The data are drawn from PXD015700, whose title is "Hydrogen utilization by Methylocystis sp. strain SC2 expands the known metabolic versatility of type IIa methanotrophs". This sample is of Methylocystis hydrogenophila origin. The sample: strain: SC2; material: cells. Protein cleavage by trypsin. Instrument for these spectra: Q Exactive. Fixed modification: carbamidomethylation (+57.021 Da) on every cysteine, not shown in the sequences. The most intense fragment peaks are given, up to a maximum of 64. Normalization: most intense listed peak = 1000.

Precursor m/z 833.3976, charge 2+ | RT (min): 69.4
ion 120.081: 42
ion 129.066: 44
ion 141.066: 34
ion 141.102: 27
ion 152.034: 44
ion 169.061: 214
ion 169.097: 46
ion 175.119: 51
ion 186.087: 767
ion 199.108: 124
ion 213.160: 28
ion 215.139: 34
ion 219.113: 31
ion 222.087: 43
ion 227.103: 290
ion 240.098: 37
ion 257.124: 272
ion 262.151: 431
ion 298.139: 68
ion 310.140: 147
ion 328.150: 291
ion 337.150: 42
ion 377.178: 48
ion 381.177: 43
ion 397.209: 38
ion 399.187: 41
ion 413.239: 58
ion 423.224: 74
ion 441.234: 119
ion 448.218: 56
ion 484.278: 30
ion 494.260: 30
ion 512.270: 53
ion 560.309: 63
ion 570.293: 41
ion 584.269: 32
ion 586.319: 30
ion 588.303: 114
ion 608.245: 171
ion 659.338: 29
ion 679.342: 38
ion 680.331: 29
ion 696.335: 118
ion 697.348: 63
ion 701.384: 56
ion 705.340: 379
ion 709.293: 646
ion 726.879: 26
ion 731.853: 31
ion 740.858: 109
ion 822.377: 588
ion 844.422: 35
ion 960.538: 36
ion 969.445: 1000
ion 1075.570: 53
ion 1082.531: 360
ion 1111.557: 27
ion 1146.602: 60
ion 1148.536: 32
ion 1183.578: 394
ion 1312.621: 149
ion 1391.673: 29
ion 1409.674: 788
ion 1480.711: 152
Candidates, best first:
  GQAPETLFITCADSR, secure, 99%
Mods: only the fixed ones; Theoretical neutral mass: 1664.7828 Da; Error: -1.3 ppm; Observed mass: 1664.781 Da; Peptide ends: one end was not made by the enzyme; Order taken from the database: G1-Q2
Fragment ions:
- F immonium, 120.08
- internal AP-CO, 141.10
- b2-NH3, 169.06
- internal AP, 169.10
- y1, 175.12
- b2, 186.09
- internal PE-CO, 199.11
- internal TL, 215.14
- internal PE, 227.10
- b3-NH3, 240.10
- b3, 257.12
- y2, 262.15
- internal APE, 298.14
- internal PET-H2O, 310.14
- internal PET, 328.15
- b4-NH3, 337.15
- y3, 377.18
- internal APET, 399.19
- internal PETL, 441.23
- y4, 448.22
- b6, 584.27
- internal PETLF, 588.30
- y5, 608.25
- b7-H2O, 679.34
- b7-NH3, 680.33
- y12-H2O²⁺, 696.34
- b7, 697.35
- internal PETLFI, 701.38
- y12²⁺, 705.34
- y6, 709.29
- y13-H2O²⁺, 731.85
- y13²⁺, 740.86
- y7, 822.38
- b8, 844.42
- y8, 969.45
- y9, 1082.53
- y10, 1183.58
- y11, 1312.62
- y12-H2O, 1391.67
- y12, 1409.67
- y13, 1480.71